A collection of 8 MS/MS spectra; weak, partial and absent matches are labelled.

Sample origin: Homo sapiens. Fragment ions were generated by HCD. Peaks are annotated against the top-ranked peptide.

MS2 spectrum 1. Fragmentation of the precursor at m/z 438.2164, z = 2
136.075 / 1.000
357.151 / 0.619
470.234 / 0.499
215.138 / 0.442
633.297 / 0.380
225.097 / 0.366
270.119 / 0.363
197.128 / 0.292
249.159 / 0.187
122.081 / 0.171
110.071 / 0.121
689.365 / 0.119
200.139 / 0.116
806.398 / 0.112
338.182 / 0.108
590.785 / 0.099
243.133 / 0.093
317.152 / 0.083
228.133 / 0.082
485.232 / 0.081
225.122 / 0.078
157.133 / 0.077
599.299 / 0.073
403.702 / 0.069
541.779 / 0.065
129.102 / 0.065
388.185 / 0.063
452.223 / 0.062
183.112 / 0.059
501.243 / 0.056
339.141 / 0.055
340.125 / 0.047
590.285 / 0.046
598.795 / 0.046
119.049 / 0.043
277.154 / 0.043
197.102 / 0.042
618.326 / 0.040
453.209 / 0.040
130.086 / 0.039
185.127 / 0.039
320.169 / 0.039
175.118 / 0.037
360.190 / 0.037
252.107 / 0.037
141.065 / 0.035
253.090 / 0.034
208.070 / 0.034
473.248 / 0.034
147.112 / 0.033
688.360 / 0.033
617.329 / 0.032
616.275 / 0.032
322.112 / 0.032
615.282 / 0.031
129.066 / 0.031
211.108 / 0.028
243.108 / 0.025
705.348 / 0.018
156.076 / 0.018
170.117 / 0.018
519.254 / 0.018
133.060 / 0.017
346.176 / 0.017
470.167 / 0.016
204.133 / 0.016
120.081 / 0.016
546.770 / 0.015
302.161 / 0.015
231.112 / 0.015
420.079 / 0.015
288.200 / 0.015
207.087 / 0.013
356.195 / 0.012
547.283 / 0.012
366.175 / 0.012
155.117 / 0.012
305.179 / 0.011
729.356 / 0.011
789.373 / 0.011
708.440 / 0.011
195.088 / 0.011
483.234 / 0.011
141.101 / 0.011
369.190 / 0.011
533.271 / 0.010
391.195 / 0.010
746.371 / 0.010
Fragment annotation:
imm. H: 110.071
y1+: 133.060
imm. Y: 136.075
internal-SH-CO: 197.102
internal-SH-H2O: 207.087
a2+: 215.138
internal-SH: 225.097
b2-H2O+: 225.122
b2+: 243.133
internal-LY-CO: 249.159
y2-H2O+: 252.107
y2-NH3+: 253.090
y2+: 270.119
internal-LY: 277.154
y5++: 317.152
internal-LSH-H2O: 320.169
internal-LSH: 338.182
y3-H2O+: 339.141
y3-NH3+: 340.125
y3+: 357.151
b3-H2O+: 388.185
y4-H2O+: 452.223
y4-NH3+: 453.209
y4+: 470.234
internal-YLSH: 501.243
y5-H2O+: 615.282
y5-NH3+: 616.275
y5+: 633.297
y6-NH3+: 729.356
Interpretation: ELYLSHN
Conf.: 99%
Source protein: Protein phosphatase 1 regulatory subunit 7 (PPP1R7, Q15435)

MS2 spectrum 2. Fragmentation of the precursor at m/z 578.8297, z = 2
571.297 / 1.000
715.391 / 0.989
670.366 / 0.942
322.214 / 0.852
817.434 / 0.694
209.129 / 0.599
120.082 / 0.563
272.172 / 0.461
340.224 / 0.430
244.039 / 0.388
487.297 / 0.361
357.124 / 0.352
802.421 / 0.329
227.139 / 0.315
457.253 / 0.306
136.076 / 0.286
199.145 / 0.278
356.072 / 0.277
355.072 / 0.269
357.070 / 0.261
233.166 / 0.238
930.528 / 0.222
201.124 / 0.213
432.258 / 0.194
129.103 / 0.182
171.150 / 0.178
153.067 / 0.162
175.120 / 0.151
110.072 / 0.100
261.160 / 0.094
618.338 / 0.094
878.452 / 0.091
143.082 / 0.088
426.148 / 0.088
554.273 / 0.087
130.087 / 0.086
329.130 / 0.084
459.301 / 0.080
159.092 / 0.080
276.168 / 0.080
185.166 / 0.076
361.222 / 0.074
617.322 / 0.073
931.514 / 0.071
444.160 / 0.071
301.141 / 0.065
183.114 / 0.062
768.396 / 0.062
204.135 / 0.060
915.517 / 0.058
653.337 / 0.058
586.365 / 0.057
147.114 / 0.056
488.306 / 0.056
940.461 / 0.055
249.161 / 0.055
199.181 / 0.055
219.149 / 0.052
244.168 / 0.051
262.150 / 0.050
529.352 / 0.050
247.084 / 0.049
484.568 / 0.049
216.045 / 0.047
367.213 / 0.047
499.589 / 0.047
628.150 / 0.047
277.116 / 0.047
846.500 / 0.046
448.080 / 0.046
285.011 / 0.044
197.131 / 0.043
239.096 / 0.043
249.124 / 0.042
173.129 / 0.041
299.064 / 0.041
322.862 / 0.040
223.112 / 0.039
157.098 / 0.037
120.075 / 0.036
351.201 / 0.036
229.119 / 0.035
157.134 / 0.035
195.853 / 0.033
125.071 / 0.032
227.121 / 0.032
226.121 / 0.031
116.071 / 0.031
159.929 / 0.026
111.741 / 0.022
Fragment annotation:
imm. F: 120.082
y1-H2O+: 129.103
y1-NH3+: 130.087
y1+: 147.114
b2+: 226.121
y2-NH3+: 227.139
y2+: 244.168
b8++: 457.253
Interpretation: QPIFVN(+0.98)RGPK
Conf.: 30%
Alternatives: Q(+0.98)PIFVNRGPK - 10%
Localization is not certain.

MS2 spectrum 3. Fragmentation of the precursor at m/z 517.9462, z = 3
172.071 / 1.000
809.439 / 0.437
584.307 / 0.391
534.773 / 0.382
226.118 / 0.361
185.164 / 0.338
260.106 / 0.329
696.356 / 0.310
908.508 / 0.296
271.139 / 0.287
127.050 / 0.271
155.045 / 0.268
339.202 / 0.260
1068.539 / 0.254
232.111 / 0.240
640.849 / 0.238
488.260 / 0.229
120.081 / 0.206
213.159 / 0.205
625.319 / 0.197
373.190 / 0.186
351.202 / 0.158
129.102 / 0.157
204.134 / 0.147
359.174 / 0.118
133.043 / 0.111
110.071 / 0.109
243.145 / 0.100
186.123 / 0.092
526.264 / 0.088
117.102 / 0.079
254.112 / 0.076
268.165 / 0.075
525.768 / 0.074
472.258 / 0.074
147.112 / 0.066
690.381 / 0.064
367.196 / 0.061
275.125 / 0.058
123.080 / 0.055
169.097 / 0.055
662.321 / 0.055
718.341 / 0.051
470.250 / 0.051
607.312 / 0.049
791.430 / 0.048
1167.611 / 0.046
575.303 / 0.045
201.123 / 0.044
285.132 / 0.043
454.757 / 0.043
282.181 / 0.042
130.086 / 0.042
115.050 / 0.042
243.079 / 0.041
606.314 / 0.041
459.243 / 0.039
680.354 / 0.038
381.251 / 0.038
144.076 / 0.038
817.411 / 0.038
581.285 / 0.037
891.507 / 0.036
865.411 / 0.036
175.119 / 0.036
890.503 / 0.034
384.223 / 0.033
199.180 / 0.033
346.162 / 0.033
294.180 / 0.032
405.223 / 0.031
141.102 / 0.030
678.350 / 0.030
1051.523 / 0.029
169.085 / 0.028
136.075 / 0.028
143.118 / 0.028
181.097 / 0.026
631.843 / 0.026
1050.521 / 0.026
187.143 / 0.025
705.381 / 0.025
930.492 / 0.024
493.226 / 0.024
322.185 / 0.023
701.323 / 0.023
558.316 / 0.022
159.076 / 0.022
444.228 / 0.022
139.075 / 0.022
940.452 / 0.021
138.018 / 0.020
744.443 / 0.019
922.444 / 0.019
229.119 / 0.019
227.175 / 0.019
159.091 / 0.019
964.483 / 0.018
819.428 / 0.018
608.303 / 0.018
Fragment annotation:
imm. H: 110.071
imm. F: 120.081
y1-H2O+: 129.102
y1-NH3+: 130.086
imm. C(cam): 133.043
a2+: 144.076
y1+: 147.112
b2-NH3+: 155.045
b2+: 172.071
internal-VL-CO: 185.164
y2-H2O+: 186.123
y2+: 204.134
internal-VL: 213.159
internal-VC(+57.02)-CO: 232.111
a3+: 243.145
b3-NH3+: 254.112
internal-VC(+57.02): 260.106
b3+: 271.139
internal-HH: 275.125
internal-HF: 285.132
internal-LAH: 322.185
internal-AHH: 346.162
y3+: 351.202
internal-VC(+57.02)V: 359.174
b4-NH3+: 367.196
internal-LVC(+57.02): 373.190
b4+: 384.223
y7++: 405.223
internal-C(+57.02)VLA: 444.228
y8++: 454.757
internal-LAHH: 459.243
y4-H2O+: 470.250
internal-VLVC(+57.02): 472.258
y4+: 488.260
internal-AHHF: 493.226
y9-NH3++: 526.264
y9++: 534.773
y10++: 584.307
y5+: 625.319
y11++: 640.849
y12++: 690.381
y6+: 696.356
y7+: 809.439
y8+: 908.508
y9+: 1068.539
y10+: 1167.611
Interpretation: GNVLVC(+57.02)VLAHHFGK picked at isotope +1
Conf.: 90%
Source protein: Hemoglobin subunit beta (HBB, P68871)

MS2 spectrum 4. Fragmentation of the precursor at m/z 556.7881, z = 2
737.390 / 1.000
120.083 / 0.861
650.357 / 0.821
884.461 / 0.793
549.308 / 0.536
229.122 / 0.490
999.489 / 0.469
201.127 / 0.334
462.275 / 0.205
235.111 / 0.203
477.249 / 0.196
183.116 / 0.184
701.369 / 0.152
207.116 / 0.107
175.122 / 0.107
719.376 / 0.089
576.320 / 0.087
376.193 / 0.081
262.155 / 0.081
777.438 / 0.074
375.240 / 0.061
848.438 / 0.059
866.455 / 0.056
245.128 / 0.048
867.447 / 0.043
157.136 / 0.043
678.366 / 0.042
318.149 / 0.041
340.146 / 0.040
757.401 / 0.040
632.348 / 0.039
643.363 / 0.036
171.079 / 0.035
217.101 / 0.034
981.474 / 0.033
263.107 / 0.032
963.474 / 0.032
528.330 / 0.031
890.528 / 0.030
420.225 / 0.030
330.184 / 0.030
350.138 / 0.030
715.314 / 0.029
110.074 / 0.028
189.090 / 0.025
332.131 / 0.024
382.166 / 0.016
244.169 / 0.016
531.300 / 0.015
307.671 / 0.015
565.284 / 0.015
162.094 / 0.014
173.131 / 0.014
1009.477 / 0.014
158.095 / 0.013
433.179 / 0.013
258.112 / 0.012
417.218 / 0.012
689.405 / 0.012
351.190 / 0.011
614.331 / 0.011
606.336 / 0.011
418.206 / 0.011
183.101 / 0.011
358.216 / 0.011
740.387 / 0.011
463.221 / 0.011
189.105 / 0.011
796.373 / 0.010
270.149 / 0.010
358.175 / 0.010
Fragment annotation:
imm. F: 120.083
y1-NH3+: 158.095
internal-ST-H2O: 171.079
y1+: 175.122
internal-ST: 189.090
a2+: 201.127
internal-FS-CO: 207.116
internal-FS-H2O: 217.101
b2+: 229.122
internal-FS: 235.111
y2-NH3+: 245.128
y2+: 262.155
internal-DF: 263.107
internal-DFS-H2O: 332.131
internal-DFS: 350.138
y3-NH3+: 358.216
y3+: 375.240
b3+: 376.193
y4+: 462.275
b4+: 463.221
y5-H2O+: 531.300
y5+: 549.308
y6-H2O+: 632.348
y6+: 650.357
y7-H2O+: 719.376
y7+: 737.390
y8-H2O+: 866.455
y8+: 884.461
y9-H2O+: 981.474
y9+: 999.489
Interpretation: LDFSTSSLSR
Conf.: 99%
Source protein: Zinc finger MYM-type protein 5 (ZMYM5, Q9UJ78)

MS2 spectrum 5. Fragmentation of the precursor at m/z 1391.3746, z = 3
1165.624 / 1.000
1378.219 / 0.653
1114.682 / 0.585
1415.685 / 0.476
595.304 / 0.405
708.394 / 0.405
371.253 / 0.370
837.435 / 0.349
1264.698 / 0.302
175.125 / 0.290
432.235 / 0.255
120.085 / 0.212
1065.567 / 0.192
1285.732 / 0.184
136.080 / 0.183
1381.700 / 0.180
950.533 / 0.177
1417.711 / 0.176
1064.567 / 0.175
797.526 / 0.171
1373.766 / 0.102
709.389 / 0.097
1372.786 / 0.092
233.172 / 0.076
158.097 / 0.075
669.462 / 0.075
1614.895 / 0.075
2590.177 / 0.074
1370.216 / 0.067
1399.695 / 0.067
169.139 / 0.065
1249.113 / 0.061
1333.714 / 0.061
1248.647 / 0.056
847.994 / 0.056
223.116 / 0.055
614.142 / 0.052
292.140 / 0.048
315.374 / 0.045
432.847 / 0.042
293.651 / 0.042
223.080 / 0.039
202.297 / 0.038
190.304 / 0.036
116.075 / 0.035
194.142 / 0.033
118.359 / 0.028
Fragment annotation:
b18++: 1064.567
Interpretation: QKGIMTQRFVVKFLSYNSGNEEELSGNPGYQLGKPVR picked at isotope +1
Conf.: 30%
Alternatives: QKGIMTQRFVVKFLSYNSGN(+0.98)EEELSGNPGYQLGKPVR - 15%; QKGIMTQRFVVKFLSYNSGNEEELSGNPGYQ(+0.98)LGKPVR - 5%

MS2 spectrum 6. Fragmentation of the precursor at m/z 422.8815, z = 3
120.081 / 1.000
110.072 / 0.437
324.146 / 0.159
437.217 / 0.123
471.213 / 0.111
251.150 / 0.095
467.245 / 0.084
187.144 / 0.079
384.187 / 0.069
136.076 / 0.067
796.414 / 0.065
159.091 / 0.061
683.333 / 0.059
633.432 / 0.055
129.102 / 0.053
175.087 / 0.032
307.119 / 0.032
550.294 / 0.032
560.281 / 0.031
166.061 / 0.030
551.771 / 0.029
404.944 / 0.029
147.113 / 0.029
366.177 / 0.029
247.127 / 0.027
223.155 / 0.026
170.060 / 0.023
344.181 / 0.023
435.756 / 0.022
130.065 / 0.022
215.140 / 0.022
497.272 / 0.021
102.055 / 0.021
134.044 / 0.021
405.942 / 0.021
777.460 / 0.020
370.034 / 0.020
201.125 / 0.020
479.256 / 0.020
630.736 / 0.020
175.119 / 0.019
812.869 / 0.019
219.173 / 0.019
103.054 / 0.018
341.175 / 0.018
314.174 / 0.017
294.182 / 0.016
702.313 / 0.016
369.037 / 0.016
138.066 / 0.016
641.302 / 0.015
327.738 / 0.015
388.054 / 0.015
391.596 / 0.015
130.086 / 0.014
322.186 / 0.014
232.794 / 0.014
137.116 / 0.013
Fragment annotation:
imm. H: 110.072
imm. F: 120.081
y1+: 134.044
imm. W: 159.091
internal-HI-CO: 223.155
y2+: 247.127
internal-HI: 251.150
internal-HIA: 322.186
internal-WH: 324.146
y3-H2O+: 366.177
y3+: 384.187
y8++: 467.245
b3+: 471.213
y4-H2O+: 479.256
y4+: 497.272
y9++: 560.281
y6+: 683.333
y7+: 796.414
Interpretation: FWHIADLHLD
Conf.: 99%
Source protein: Acid sphingomyelinase-like phosphodiesterase 3b (SMPDL3B, Q92485)

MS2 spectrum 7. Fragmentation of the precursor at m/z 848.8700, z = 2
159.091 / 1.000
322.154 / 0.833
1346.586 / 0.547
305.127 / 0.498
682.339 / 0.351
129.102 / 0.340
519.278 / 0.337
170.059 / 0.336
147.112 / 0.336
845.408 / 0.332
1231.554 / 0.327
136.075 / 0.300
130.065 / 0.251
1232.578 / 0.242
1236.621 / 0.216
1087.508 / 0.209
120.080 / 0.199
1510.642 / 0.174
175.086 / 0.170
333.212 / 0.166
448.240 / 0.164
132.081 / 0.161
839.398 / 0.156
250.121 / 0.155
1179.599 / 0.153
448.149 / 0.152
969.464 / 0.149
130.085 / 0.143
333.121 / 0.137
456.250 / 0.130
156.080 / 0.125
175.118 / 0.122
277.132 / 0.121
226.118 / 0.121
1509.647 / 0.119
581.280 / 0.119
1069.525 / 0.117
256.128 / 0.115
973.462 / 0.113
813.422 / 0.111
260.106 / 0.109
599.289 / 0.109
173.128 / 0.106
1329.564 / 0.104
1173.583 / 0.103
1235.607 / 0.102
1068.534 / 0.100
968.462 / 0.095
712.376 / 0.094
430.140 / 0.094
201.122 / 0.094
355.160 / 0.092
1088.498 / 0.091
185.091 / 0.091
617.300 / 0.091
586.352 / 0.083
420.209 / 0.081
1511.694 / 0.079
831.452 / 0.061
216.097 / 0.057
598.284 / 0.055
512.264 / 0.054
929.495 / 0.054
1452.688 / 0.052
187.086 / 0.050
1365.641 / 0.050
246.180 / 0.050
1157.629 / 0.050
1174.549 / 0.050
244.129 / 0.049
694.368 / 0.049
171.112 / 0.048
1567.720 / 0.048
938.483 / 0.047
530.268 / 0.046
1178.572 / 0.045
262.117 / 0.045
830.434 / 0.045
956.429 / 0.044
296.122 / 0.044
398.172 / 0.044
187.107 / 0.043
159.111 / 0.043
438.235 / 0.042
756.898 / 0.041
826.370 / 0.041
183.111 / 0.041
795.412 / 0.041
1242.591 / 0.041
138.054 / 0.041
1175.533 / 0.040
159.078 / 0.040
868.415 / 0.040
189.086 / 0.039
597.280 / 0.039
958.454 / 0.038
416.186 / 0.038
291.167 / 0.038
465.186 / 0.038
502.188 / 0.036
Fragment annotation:
y1-H2O+: 129.102
y1-NH3+: 130.085
imm. Y: 136.075
y1+: 147.112
imm. W: 159.091
y2+: 246.180
a2+: 322.154
y3+: 333.212
internal-YYA: 398.172
y4+: 448.240
y5+: 519.278
y6+: 682.339
y7+: 845.408
y11+: 1232.578
Interpretation: WYDGSN(+0.98)KYYADSVK
Conf.: 90%
Source protein: Immunoglobulin heavy variable 3-33 (IGHV3-33, P01772)

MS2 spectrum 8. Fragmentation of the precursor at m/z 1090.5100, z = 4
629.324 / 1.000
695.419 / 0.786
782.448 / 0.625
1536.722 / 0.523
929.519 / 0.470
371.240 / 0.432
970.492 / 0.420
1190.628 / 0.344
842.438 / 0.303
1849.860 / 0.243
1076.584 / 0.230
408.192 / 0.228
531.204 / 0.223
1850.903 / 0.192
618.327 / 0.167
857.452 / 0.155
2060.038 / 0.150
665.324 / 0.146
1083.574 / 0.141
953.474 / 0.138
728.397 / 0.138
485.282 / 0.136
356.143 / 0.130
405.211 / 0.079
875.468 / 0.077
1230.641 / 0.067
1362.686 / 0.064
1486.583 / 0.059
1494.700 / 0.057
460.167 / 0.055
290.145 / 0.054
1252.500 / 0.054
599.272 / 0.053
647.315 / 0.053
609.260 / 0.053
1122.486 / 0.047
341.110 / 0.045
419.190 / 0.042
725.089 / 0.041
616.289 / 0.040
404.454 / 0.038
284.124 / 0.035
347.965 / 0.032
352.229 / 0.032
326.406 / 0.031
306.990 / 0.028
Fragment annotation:
y2+: 290.145
internal-PEE: 356.143
internal-PYF: 408.192
y3+: 419.190
b8++: 531.204
internal-PYFPI: 618.327
y5+: 629.324
y6+: 728.397
y7+: 842.438
y8-NH3+: 953.474
y8+: 970.492
y9+: 1083.574
y10+: 1230.641
y22++: 1362.686
y17+: 2060.038
Interpretation: (+43.01)-C(+57.02)HNC(+57.02)AVEFNFGQKEKPYFPIPEEYTFIQNVPLEDR
Conf.: 90%
Source protein: Heterogeneous nuclear ribonucleoprotein U (HNRNPU, Q00839)